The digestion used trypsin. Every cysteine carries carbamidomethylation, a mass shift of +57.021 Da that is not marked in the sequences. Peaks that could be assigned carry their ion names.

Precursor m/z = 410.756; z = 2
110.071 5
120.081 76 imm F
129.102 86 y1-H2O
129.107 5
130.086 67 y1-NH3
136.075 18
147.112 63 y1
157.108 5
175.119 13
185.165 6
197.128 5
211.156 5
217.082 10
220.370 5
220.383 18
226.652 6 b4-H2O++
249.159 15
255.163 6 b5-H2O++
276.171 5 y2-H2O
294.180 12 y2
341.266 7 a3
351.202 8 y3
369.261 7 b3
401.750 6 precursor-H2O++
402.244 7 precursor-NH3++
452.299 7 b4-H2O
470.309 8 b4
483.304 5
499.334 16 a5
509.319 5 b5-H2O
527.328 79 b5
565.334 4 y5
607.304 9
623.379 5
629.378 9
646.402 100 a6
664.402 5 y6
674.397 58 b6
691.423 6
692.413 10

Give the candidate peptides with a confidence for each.
RVLTGFK [confident, 99%]